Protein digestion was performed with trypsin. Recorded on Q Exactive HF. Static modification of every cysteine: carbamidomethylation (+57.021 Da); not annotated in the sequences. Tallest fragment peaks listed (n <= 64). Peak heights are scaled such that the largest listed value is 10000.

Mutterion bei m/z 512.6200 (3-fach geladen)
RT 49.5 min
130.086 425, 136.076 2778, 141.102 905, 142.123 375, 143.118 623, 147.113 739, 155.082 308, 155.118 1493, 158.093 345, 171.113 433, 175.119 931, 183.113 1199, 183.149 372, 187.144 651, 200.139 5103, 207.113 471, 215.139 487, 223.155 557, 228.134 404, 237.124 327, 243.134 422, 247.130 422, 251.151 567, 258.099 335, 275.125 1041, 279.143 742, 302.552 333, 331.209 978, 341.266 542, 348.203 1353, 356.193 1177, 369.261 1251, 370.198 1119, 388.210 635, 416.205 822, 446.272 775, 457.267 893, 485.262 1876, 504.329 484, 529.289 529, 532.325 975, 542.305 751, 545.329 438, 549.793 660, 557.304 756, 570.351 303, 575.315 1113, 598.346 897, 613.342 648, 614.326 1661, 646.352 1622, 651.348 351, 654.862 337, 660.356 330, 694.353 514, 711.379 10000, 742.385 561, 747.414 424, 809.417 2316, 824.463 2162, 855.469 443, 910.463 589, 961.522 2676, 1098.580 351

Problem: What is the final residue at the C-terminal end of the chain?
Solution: The residue is arginine (R).

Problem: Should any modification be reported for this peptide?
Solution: Negative.

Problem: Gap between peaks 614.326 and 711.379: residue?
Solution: The interval measures 97.053 and matches proline (P), residue mass 97.053.

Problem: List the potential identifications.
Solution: NIPIHHIPGPEGVR
Probability: 99%

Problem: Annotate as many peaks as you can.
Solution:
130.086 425 ?, 136.076 2778 ?, 141.102 905 ?, 142.123 375 ?, 143.118 623 ?, 147.113 739 ?, 155.082 308 int. PG, 155.118 1493 ?, 158.093 345 y1-NH3, 171.113 433 ?, 175.119 931 y1, 183.113 1199 ?, 183.149 372 ?, 187.144 651 ?, 200.139 5103 a2, 207.113 471 ?, 215.139 487 ?, 223.155 557 int. IH-CO, 228.134 404 b2, 237.124 327 ?, 243.134 422 ?, 247.130 422 int. HH-CO, 251.151 567 int. IH, 258.099 335 ?, 275.125 1041 int. HH, 279.143 742 ?, 302.552 333 ?, 331.209 978 y3, 341.266 542 ?, 348.203 1353 int. PIH, 356.193 1177 y7^2+, 369.261 1251 ?, 370.198 1119 ?, 388.210 635 int. IHH, 416.205 822 ?, 446.272 775 ?, 457.267 893 ?, 485.262 1876 int. PIHH, 504.329 484 ?, 529.289 529 ?, 532.325 975 ?, 542.305 751 ?, 545.329 438 ?, 549.793 660 y10^2+, 557.304 756 y5, 570.351 303 ?, 575.315 1113 ?, 598.346 897 int. PIHHI, 613.342 648 ?, 614.326 1661 y6, 646.352 1622 y12-NH3^2+, 651.348 351 ?, 654.862 337 y12^2+, 660.356 330 ?, 694.353 514 y7-NH3, 711.379 10000 y7, 742.385 561 ?, 747.414 424 ?, 809.417 2316 ?, 824.463 2162 y8, 855.469 443 ?, 910.463 589 ?, 961.522 2676 y9, 1098.580 351 y10

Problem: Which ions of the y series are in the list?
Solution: y1, y3, y5, y6, y7, y8, y9, y10 and y12.

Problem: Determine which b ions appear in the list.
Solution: b2.

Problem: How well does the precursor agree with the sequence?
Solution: The theoretical value, m/z 512.6196, yields a relative error of +0.9 ppm.